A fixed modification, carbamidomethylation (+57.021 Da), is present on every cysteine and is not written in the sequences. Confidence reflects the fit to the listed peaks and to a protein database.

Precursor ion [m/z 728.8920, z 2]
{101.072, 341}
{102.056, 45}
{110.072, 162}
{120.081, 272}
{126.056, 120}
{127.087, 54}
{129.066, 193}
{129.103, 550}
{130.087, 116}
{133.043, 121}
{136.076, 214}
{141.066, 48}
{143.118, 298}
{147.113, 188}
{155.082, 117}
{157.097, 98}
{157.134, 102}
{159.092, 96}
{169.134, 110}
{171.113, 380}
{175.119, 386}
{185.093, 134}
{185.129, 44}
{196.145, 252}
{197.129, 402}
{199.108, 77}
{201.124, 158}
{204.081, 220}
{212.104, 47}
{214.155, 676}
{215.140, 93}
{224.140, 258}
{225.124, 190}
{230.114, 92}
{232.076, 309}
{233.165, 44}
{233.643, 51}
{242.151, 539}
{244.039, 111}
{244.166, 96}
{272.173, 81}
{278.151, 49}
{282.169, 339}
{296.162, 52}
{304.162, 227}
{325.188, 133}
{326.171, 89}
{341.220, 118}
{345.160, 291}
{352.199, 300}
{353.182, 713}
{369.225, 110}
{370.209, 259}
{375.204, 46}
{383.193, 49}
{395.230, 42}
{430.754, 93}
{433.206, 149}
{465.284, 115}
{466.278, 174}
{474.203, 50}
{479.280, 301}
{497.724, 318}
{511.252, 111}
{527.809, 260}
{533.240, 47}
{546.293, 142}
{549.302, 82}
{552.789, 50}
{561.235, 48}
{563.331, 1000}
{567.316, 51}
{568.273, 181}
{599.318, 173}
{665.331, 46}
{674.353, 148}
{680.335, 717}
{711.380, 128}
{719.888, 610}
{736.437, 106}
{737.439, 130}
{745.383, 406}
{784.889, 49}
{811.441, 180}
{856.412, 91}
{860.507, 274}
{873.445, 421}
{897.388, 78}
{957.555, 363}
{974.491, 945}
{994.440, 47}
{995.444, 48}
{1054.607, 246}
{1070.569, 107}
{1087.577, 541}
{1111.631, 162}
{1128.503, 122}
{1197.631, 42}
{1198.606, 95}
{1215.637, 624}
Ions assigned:
- 974.491: y8
- 353.182: b3-NH3
- 214.155: a2
- 1215.637: y10
- 719.888: precursor-H2O^2+
- 1087.577: y9
- 242.151: b2
- 873.445: y7
- 745.383: y6
- 197.129: int(LT-H2O)
- 175.119: y1
- 101.072: a1
- 352.199: b3-H2O
- 370.209: b3
- 224.140: b2-H2O
- 304.162: y2
- 225.124: b2-NH3
- 599.318: y10-H2O^2+
- 433.206: y3
- 674.353: y5
- 546.293: y4
- 465.284: b4-H2O
- 1198.606: y10-NH3
- 215.140: int(LT)
- 230.114: int(TQ)
- 856.412: y7-NH3
- 567.316: b5-NH3
- 212.104: int(TQ-H2O)
- 102.056: Imm-E
- 1197.631: y10-H2O
Likeliest peptide: QIQLTQAQLEER [firm, 99%]
PTMs: none
Chemical formula: C61H105N19O22
From protein: Caveolae-associated protein 1 (CAVIN1, Q6NZI2)
Order not fixed by the main ion series: Q1-I2
Probable co-eluting peptide: CALESPPTSQGPPPTVPPPPR [z=3] - b2 232.076, y2 272.173, b3 345.160, y3 369.225, y4 466.278, b4 474.203, b5 561.235, y5 563.331, y8 860.507, y9 957.555, y10 1054.607, y11 1111.631, b11 1128.503

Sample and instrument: Sample organism: Homo sapiens. Conditions of this sample: material: kidney tissue; method: LC-MS/MS, Q Exactive HF. Fragmentation was done with HCD.